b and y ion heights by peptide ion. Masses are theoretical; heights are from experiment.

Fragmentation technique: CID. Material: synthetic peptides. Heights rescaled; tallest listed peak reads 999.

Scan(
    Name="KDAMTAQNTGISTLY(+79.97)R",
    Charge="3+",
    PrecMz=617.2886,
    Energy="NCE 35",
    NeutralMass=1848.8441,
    mz=np.array([209.578,244.129,266.120,315.166,316.644,360.160,373.679,416.702,418.149,445.213,446.207,481.224,495.736,509.735,531.233,547.254,552.758,566.277,609.793,632.280,652.306,660.317,702.830,716.859,719.312,746.350,768.350,803.868,832.396,838.373,860.393,861.382,889.418,961.441,990.466,1018.462,1104.509,1131.546]),
    rel_int=np.array([10,100,10,40,50,130,50,50,220,569,90,160,140,100,350,100,320,599,50,260,60,120,110,90,999,80,40,40,100,70,90,50,130,60,70,100,30,50]),
    annotation=["y2^2","b2","y3^2","b3","y4^2","y5^2","b7^2","y6^2","y2","y7^2","b4","b9^2","y8^2","b10^2","y3","b5","y9^2","b11^2","b12^2","y4","y11^2","b13^2","y12^2","b14^2","y5","b7","y13^2","y14^2","y6","b15^2","b8","y15^2","y7","b9","y8","b10","y9","b11"]
)

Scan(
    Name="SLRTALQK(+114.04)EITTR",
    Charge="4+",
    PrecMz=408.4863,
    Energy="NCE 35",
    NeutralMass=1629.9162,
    mz=np.array([175.119,189.111,201.123,229.640,245.653,265.158,276.167,287.831,310.174,321.700,330.517,338.201,357.224,368.212,377.214,381.216,385.730,391.891,418.910,425.574,431.243,452.593,458.272,477.607,486.275,490.298,495.272,506.799,515.302,529.309,551.814,571.320,587.333,619.341,627.862,637.857,642.393,770.452]),
    rel_int=np.array([50,60,140,10,50,130,190,40,20,340,180,120,120,180,999,360,240,50,70,30,400,110,110,839,639,320,519,120,120,250,300,300,20,60,110,10,140,50]),
    annotation=["y1","y3^2","b2","b4^2","y4^2","b5^2","y2","y6^3","y5^2","b6^2","y7^3","b8^3","b3","y8^3","y3","b9^3","b7^2","y9^3","b10^3","y10^3","y6^2","b11^3","b4","y11^3","b12^3","y4","y7^2","b8^2","y12^3","b5","y8^2","b9^2","y9^2","y5","b10^2","y10^2","b6","b7"]
)

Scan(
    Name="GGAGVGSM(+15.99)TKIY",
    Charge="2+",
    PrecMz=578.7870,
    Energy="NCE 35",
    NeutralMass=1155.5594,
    mz=np.array([182.081,243.109,295.165,342.177,379.691,399.199,408.202,423.260,431.708,457.736,486.231,488.250,521.766,524.308,550.276,633.266,671.343,734.314,758.375,815.397,862.409,914.465,971.487,975.493]),
    rel_int=np.array([162,37,262,187,25,37,12,137,137,25,112,999,212,75,125,37,37,50,150,487,799,37,37,874]),
    annotation=["y1","b4","y2","b5","y6^2","b6","y7^2","y3","b10^2","y8^2","b7","b11^2","y10^2","y4","y11^2","b8","y5","b9","y6","y7","b10","y8","y9","b11"]
)

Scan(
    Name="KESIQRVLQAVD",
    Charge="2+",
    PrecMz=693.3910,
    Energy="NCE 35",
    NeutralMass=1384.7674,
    mz=np.array([258.145,432.209,477.790,541.819,545.293,577.338,586.320,626.872,742.421,800.462,841.489,928.521,954.573,1041.605,1082.632,1128.637,1153.669,1257.680]),
    rel_int=np.array([10,20,20,180,10,260,10,999,30,30,60,30,130,10,40,70,20,50]),
    annotation=["b2","y4","b8^2","b9^2","y5","b10^2","b5","b11^2","b6","y7","b7","y8","b8","y9","b9","y10","b10","y11"]
)

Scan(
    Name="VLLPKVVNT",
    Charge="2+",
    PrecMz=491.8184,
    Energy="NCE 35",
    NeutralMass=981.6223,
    mz=np.array([213.160,234.108,326.244,329.200,385.742,423.297,432.245,650.460,657.393,749.528,770.477,863.571,883.561]),
    rel_int=np.array([539,40,430,20,330,20,60,20,999,100,569,60,10]),
    annotation=["b2","y2","b3","y6^2","y7^2","b4","y4","b6","y6","b7","y7","b8","y8"]
)

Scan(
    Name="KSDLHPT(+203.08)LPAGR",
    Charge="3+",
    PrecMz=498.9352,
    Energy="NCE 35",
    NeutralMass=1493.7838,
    mz=np.array([200.619,291.156,331.161,400.230,444.245,457.751,513.314,526.280,548.288,581.304,582.822,632.333,640.336,683.852,914.494,1164.637]),
    rel_int=np.array([20,30,160,150,20,320,50,20,20,470,829,10,40,999,70,10]),
    annotation=["y4^2","b5^2","b3","y4","b4","y7^2","y5","y8^2","b8^2","b5","y9^2","b10^2","y10^2","y11^2","y7","y9"]
)

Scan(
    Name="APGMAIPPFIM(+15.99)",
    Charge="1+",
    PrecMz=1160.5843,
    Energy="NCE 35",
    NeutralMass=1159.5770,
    mz=np.array([523.258,541.280,620.311,733.395,804.432,882.454,992.494,995.538]),
    rel_int=np.array([20,20,999,60,10,110,10,320]),
    annotation=["y4","b6","y5","y6","y7","b9","y9","b10"]
)

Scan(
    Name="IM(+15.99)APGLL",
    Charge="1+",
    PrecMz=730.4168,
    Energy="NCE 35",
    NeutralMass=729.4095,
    mz=np.array([245.186,261.127,332.164,399.260,470.297,486.238,599.322,617.333]),
    rel_int=np.array([20,20,80,999,679,60,959,20]),
    annotation=["y2","b2","b3","y4","y5","b5","b6","y6"]
)

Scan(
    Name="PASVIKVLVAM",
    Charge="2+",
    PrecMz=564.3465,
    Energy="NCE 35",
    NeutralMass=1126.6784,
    mz=np.array([169.097,221.095,256.129,320.164,348.226,355.198,404.768,433.248,454.302,468.282,480.302,489.821,532.316,596.377,660.411,695.445,773.495,808.529,872.564,907.598,959.596,978.635,1030.633]),
    rel_int=np.array([59,353,98,137,78,255,118,157,333,509,39,431,157,98,294,176,568,490,137,999,646,431,98]),
    annotation=["b2","y2","b3","y3","b7^2","b4","b8^2","y4","b9^2","b5","y9^2","b10^2","y5","b6","y6","b7","y7","b8","y8","b9","y9","b10","y10"]
)

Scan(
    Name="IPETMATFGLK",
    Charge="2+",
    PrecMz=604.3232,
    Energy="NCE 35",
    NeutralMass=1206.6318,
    mz=np.array([211.144,340.187,464.287,547.781,565.334,572.275,636.372,767.412,868.460,997.502,1094.555]),
    rel_int=np.array([20,20,20,999,30,30,60,50,120,140,60]),
    annotation=["b2","b3","y4","y10^2","y5","b5","y6","y7","y8","y9","y10"]
)

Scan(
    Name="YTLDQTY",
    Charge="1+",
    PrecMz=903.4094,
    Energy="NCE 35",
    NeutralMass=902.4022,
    mz=np.array([265.118,283.129,378.202,411.187,493.229,526.214,621.288,639.298,722.336,740.346]),
    rel_int=np.array([22,22,22,101,225,90,797,213,999,45]),
    annotation=["b2","y2","b3","y3","b4","y4","b5","y5","b6","y6"]
)

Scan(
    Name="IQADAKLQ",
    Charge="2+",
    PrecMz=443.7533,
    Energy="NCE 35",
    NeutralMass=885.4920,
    mz=np.array([147.076,242.150,260.160,313.187,314.177,323.182,370.719,387.211,388.255,428.214,459.293,499.251,574.320,627.346,645.357,740.430,773.415]),
    rel_int=np.array([10,460,20,130,10,30,60,150,30,50,70,30,170,10,999,40,20]),
    annotation=["y1","b2","y2","b3","b6^2","y6^2","b7^2","y7^2","y3","b4","y4","b5","y5","b6","y6","b7","y7"]
)

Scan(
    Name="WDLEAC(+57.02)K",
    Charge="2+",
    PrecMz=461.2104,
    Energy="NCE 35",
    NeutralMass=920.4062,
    mz=np.array([147.113,302.114,307.143,378.181,415.198,507.223,544.240,615.277,620.307,735.334,775.308]),
    rel_int=np.array([40,480,60,220,120,280,80,20,999,280,40]),
    annotation=["y1","b2","y2","y3","b3","y4","b4","b5","y5","y6","b6"]
)